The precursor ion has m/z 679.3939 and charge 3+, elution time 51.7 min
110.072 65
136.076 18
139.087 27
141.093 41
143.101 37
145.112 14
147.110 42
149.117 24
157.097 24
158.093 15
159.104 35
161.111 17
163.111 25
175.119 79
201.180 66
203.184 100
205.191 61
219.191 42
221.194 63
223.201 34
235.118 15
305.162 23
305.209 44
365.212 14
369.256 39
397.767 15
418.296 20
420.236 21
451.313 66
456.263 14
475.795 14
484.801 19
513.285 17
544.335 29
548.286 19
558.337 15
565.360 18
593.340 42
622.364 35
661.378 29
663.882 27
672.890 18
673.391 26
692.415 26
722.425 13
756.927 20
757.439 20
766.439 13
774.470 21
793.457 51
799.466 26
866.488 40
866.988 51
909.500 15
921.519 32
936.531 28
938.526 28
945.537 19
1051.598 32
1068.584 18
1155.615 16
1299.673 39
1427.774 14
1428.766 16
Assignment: (+304.21)-K(+304.21)GSSFQTVSALFR
Match confidence: 0.99
Modifications: an iTRAQ 8-plex tag on the N-terminus and an iTRAQ 8-plex tag on K1
Calculated monoisotopic mass: 2035.1676 Da
Share of listed intensity explained: 31%
Bonds covered: 9 of 12
Order taken from the database: S9-F12
Fragment annotation: y1-17 158.093, y1 175.119, y2-17 305.162, b1(2+) 369.256, b2(2+) 397.767, b4-18(2+) 475.795, b4(2+) 484.801, b5(2+) 558.337, y5 593.340, b6(2+) 622.364, b7-18(2+) 663.882, b7(2+) 672.890, precursor-18(3+) 673.391, y6 692.415, b8(2+) 722.425, b9-18(2+) 756.927, b9-17(2+) 757.439, y7 793.457, y8 921.519, y9 1068.584, y10 1155.615, y12 1299.673

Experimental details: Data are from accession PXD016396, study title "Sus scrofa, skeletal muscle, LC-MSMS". Taxon: Sus scrofa domesticus. Recorded for this sample: run type: fraction series; strain: Duroc x Landrace x Large White crossbred; material: longissimus dorsi skeletal muscle; multiplexed diets: control (1.31% lysine), lysine deficiency (0.83% lysine), lysine rescue, pooled reference; fraction: 14. Protein cleavage by trypsin. Instrument and fragmentation method: Orbitrap Fusion, HCD.